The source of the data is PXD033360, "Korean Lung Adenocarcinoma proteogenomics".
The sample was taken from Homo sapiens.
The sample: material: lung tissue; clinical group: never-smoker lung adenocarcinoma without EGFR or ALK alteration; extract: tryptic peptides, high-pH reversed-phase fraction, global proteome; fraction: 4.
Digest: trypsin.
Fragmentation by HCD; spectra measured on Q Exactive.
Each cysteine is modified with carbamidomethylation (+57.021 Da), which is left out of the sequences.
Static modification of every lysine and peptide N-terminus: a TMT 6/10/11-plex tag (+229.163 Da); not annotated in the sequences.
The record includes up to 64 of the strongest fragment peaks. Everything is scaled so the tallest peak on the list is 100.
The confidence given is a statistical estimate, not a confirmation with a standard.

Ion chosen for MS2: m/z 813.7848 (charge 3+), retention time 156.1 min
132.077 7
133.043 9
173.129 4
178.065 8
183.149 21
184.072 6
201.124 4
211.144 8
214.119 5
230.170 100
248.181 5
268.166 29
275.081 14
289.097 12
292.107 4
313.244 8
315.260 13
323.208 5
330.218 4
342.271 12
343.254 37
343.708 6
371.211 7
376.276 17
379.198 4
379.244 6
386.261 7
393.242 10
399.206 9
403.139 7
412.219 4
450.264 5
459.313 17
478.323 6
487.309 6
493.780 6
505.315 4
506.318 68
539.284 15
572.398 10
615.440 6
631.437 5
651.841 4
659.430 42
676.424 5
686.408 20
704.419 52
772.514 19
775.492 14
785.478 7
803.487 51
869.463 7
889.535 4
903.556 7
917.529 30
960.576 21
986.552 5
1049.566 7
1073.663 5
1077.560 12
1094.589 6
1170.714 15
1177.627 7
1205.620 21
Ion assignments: y1 +K = 376.28; b1 +I = 343.25; b2 +Y = 506.32; b4 +PT = 704.42; b5 +V = 803.49; b6 +N = 917.53; b7 +C = 1077.56; b8 +Q = 1205.62; y6-CH4SO = 903.56; y7-CH4SO = 960.58; y8-CH4SO = 1073.66; y9-CH4SO = 1170.71; b4-H2O = 686.41; b5-H2O = 785.48; a1 = 315.26; a2 = 478.32; a4 = 676.42; a5 = 775.49; a6 = 889.54; a7 = 1049.57; a8 = 1177.63; internal PLG = 268.17; internal NCQ = 403.14; internal PTVN = 412.22; C(cam) immonium = 133.04; cleaved tag = 230.17
Proposed sequence: IYPTVNCQPLGM(+15.99)ISLMK (60%); or IYPTVNCQPLGMISLM(+15.99)K (30%)
The doubt is over which residue is modified.
Species: Homo sapiens | Measured neutral mass: 2438.333 Da